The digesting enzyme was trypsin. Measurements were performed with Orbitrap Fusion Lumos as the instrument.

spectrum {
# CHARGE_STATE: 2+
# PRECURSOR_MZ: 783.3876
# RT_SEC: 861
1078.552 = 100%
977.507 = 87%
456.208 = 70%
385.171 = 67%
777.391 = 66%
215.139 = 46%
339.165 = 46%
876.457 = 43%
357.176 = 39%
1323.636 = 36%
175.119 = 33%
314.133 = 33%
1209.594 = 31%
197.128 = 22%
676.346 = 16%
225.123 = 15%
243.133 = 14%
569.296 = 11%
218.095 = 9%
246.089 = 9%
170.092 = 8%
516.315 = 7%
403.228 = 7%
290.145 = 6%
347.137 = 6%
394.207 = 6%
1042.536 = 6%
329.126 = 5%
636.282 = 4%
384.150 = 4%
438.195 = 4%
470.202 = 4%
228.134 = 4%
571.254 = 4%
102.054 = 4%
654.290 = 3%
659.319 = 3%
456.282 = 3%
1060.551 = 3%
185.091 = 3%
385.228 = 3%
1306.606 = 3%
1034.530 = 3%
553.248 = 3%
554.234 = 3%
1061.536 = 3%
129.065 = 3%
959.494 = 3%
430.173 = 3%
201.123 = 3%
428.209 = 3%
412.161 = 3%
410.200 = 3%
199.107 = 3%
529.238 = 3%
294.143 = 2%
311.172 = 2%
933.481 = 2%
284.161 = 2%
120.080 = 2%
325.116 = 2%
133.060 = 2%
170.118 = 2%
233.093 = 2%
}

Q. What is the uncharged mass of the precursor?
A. From (m/z − 1.00728) × 2 we get 1564.761 Da.

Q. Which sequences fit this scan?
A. EINMTTVTC(cam)LLDR
How sure: 99%

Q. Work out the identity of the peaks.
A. 175.119 -> y1 | 290.145 -> y2 | 403.228 -> y3 | 516.315 -> y4 | 676.346 -> y5 | 777.391 -> y6 | 876.457 -> y7 | 977.507 -> y8 | 1078.552 -> y9 | 1209.594 -> y10 | 1323.636 -> y11 | 243.133 -> b2 | 357.176 -> b3 | 659.319 -> y5-NH3 | 959.494 -> y8-H2O | 1060.551 -> y9-H2O | 1061.536 -> y9-NH3 | 1306.606 -> y11-NH3 | 225.123 -> b2-H2O | 339.165 -> b3-H2O | 470.202 -> b4-H2O | 571.254 -> b5-H2O | 102.054 -> a1 | 215.139 -> a2 | 201.123 -> internal-TV | 218.095 -> internal-NM-CO | 228.134 -> internal-IN | 233.093 -> internal-MT | 246.089 -> internal-NM | 329.126 -> internal-NMT-H2O | 347.137 -> internal-NMT

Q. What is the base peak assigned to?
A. m/z 1078.552 represents y9, namely the last 9 residues (TTVTCLLDR), charge 1+.

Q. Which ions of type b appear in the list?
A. b2 and b3.

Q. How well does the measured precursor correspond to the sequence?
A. The calculated value is m/z 783.3867, and the resulting error is +1.1 ppm.

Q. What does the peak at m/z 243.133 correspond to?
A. It is b2 at m/z 243.133: the first 2 residues (EI), charge 1+.